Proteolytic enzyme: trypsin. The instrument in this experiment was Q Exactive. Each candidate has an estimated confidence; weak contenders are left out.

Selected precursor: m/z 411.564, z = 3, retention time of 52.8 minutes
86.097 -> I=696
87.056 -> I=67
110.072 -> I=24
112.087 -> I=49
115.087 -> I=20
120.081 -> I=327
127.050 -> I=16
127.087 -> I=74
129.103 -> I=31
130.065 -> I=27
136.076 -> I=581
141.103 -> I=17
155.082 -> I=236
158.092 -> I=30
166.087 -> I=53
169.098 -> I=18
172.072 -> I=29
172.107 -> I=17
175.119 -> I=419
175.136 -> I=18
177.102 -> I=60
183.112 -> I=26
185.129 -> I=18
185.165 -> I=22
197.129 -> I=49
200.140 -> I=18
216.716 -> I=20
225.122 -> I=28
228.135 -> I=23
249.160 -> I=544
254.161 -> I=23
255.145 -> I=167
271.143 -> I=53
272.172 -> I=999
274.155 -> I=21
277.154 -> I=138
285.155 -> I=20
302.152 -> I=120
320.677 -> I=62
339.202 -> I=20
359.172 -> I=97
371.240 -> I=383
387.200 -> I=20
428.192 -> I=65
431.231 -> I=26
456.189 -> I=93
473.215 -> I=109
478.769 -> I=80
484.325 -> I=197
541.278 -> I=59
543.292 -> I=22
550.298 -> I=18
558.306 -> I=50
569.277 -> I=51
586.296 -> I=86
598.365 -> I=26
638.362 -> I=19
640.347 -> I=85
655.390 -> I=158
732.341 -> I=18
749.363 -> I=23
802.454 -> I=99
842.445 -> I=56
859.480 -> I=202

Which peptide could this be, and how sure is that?
IYPGFGNLVPR - 0.99

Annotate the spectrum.
imm. L/I 86.097; imm. N 87.056; imm. R-NH3 112.087; imm. F 120.081; int PG-CO 127.087; imm. Y 136.076; int PG 155.082; y1-NH3 158.092; int GN 172.072; y1 175.119; int VP 197.129; int NL-CO 200.140; int NL 228.135; a2 249.160; y2-H2O 254.161; y2-NH3 255.145; y2 272.172; b2 277.154; int GNL 285.155; int PGF 302.152; int PGFG 359.172; y3 371.240; b4 431.231; int PGFGN 473.215; y9^2 478.769; y4 484.325; int PGFGNL 586.296; y5 598.365; y6-NH3 638.362; y6 655.390; b7-NH3 732.341; b7 749.363; y7 802.454; y8-NH3 842.445; y8 859.480

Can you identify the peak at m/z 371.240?
The ion y3 gives the peak at m/z 371.240; it corresponds to the last 3 residues (VPR), charge 1+.

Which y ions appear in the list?
y1, y2, y3, y4, y5, y6, y7, y8 and y9.

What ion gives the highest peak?
Identity of m/z 272.172: y2 - the last 2 residues (PR), charge 1+.

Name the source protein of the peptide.
succinate dehydrogenase (sdhA, Q0RE27), residues 328 to 338.